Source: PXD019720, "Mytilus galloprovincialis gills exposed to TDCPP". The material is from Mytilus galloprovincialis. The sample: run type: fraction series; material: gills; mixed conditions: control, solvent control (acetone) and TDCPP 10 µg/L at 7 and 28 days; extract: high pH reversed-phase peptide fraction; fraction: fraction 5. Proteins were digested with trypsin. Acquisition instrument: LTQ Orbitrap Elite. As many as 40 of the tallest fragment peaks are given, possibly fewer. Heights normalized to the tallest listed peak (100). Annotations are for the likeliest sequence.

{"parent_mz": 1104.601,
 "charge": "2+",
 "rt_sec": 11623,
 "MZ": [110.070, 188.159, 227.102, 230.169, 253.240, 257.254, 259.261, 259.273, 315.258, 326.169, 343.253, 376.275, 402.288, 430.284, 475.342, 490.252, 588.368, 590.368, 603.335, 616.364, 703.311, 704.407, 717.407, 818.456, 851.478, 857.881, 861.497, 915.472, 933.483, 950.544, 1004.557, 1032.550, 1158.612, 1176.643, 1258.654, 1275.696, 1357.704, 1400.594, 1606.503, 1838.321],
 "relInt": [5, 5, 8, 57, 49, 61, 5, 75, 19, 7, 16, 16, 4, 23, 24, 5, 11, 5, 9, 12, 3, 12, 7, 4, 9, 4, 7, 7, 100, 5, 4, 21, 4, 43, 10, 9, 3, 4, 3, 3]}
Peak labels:
933.483	b6
230.169	cleaved tag
1176.643	y8
475.342	y2
430.284	b2
1032.550	b7
315.258	a1
376.275	y1
343.253	b1
616.364	b3
704.407	y4
588.368	a3
1258.654	b9
1275.696	y9
851.478	y5
227.102	int PE
717.407	b4
326.169	int VPE
915.472	b6-H2O
590.368	y3
950.544	y6
1004.557	a7
818.456	b5
402.288	a2
1357.704	b10
Hits: {"[TMT6plex]-ISWTTDVPEVFNDVK[TMT6plex]": "very strong"}
Mods: a TMT 6/10/11-plex tag on the N-terminus and a TMT 6/10/11-plex tag on K15
Cleavages seen: 13 of 14
Order not fixed by the main ion series: P8-E9